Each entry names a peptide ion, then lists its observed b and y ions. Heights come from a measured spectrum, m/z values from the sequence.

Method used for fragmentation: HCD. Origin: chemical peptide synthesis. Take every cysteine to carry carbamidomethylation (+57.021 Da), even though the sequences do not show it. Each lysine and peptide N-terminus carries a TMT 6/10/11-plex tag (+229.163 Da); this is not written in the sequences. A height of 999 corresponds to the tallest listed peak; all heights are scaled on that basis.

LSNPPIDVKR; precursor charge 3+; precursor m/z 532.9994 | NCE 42
175.119: 402 y1
266.692: 33 y2^2+
316.226: 815 y3^2+
343.254: 217 b1
373.740: 54 y4^2+
430.286: 250 b2
478.808: 98 y6^2+
532.377: 11 y2
544.329: 999 b3
584.356: 76 y8^2+
627.872: 185 y9^2+
631.445: 109 y3
641.382: 43 b4
711.940: 119 b9^2+
746.472: 54 y4
851.519: 22 b6
859.556: 33 y5
956.609: 130 y6
966.546: 119 b7
1053.662: 119 y7
1167.705: 11 y8
1254.737: 22 y9

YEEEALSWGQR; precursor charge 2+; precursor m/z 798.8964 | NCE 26
175.119: 370 y1
393.234: 300 b1
522.276: 460 b2
633.310: 220 y5
651.319: 430 b3
780.361: 699 b4
817.432: 959 y7
851.398: 629 b5
946.474: 440 y8
964.482: 719 b6
1051.515: 999 b7
1075.517: 819 y9
1204.559: 589 y10
1237.594: 280 b8
1294.615: 400 b9

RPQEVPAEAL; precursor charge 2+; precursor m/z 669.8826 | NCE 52
132.102: 999 y1
203.139: 307 y2
332.182: 15 y3
386.271: 814 b1
420.250: 246 b5^2+
468.777: 323 b6^2+
483.324: 400 b2
504.295: 46 b7^2+
611.383: 184 b3
740.425: 507 b4
839.494: 77 b5
936.546: 15 b6
1007.584: 15 b7

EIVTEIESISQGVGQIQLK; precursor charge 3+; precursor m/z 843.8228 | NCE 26
376.276: 527 y1
489.360: 382 y2
536.340: 135 y8^2+
600.369: 112 y9^2+
617.418: 640 y3
643.885: 135 y10^2+
672.413: 67 b4
730.502: 449 y4
801.456: 292 b5
808.464: 112 y13^2+
858.561: 146 y5
914.540: 213 b6
915.582: 999 y6
1014.651: 112 y7
1043.582: 314 b7
1071.672: 348 y8
1130.614: 112 b8
1330.730: 101 b10